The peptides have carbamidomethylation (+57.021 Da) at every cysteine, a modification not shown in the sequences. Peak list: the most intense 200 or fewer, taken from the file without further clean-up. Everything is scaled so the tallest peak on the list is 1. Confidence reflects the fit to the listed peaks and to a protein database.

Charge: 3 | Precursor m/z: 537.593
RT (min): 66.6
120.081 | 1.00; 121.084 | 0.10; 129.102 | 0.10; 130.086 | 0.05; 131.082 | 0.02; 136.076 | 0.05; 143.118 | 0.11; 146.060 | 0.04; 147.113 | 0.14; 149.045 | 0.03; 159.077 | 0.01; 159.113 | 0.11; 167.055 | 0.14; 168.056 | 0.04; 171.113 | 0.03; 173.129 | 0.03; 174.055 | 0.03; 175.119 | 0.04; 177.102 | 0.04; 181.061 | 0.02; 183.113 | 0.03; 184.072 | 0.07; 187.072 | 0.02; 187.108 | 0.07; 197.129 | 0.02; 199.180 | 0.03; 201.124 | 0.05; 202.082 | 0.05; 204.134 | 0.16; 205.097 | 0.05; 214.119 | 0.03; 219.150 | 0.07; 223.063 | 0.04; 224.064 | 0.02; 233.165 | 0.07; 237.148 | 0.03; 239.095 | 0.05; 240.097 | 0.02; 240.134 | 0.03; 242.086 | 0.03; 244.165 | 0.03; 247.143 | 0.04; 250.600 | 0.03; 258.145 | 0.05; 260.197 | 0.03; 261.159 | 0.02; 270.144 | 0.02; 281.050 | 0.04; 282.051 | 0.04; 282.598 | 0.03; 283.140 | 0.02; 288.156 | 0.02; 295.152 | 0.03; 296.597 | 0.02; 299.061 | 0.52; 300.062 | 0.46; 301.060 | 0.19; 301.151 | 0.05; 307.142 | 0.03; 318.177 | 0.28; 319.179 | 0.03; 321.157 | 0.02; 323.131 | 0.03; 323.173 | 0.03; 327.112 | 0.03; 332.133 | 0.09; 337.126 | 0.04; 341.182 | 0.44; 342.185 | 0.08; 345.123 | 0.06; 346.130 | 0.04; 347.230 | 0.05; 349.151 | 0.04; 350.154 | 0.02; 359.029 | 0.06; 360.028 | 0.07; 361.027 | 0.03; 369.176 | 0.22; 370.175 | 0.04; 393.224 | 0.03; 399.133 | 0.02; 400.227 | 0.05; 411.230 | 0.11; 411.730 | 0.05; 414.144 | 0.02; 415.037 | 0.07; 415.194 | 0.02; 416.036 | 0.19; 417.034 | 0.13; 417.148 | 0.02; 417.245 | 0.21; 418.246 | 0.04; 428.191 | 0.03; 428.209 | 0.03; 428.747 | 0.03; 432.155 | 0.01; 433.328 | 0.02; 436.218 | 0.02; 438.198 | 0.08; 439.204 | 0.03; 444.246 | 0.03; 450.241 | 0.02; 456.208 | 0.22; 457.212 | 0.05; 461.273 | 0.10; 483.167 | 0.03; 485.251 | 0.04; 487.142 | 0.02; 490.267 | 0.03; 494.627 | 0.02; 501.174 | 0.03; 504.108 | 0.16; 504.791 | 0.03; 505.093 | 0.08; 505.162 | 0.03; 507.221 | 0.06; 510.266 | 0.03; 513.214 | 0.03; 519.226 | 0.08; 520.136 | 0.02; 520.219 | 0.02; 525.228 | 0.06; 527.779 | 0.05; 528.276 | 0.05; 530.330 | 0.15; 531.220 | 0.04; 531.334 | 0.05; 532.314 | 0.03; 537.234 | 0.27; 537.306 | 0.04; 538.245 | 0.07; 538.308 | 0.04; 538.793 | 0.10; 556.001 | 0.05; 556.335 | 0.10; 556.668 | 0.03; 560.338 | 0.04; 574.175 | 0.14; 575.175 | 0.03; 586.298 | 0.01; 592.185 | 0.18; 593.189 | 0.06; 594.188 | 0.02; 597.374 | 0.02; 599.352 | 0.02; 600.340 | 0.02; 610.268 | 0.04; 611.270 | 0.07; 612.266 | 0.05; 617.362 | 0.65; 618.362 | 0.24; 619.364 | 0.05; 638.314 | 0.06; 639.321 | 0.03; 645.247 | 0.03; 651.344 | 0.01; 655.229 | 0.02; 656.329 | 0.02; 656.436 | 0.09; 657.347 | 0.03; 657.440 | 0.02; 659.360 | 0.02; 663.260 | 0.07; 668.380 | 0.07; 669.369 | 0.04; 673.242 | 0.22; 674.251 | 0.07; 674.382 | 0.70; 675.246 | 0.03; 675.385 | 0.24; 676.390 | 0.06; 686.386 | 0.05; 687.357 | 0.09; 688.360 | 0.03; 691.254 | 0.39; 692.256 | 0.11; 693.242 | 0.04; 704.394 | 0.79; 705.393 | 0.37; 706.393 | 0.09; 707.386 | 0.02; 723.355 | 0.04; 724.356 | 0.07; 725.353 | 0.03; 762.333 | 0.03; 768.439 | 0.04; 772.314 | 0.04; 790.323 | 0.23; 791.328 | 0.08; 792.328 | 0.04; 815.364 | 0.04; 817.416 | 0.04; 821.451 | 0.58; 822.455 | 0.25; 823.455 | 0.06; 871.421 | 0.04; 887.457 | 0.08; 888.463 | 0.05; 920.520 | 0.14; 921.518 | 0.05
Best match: CPSCSVVFGGVNSIK
Match probability: 99%
Chemical formula: C68H111N19O22S2 | Monoisotopic mass: 1609.7592 Da | Matched intensity: 39% | Bonds covered: 11 of 14 | Protein match: Zinc finger protein 687 (ZNF687, Q8N1G0) | Protein positions: 766-780 | Order taken from the database: C1-S3, C4-S5
What each peak is:
ion	m/z
immonium F	120.08
y7	674.38
y6	617.36
y8	821.45
b6	691.25
y8+i	822.46
y6+i	618.36
y7+i	675.39
b7	790.32
b6-H2O	673.24
b5	592.19
y1	147.11
y9	920.52
b5-H2O	574.18
y8^2	411.23
b6+i	692.26
y4	461.27
y1-H2O	129.10
immonium F+i	121.08
b7+i	791.33
b6-H2O+i	674.25
a6	663.26
y8+2i	823.46
b5+i	593.19
b3	345.12
y7+2i	676.39
int VNS	301.15
y8^2+i	411.73
y9+i	921.52
y3	347.23
y6+2i	619.36
y1-NH3	130.09
y5	560.34
int PSCSV	531.22
b7+2i	792.33
b7-H2O	772.31
b3-H2O	327.11
y2	260.20
b5-H2O+i	575.18
y4-NH3	444.25
int GGV	214.12
y6-H2O	599.35
int VNS-H2O	283.14
b5+2i	594.19
b4-H2O	487.14
y6-NH3	600.34
int PSCS	432.16

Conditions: The sample was sourced from Homo sapiens. Recorded for this sample: strain: U2OS; treatment: hydroxyurea; time: 24 h; extract: His10-SUMO-2 conjugate purification (denaturing). Peptides were produced with trypsin as the protease. Fragmented by HCD.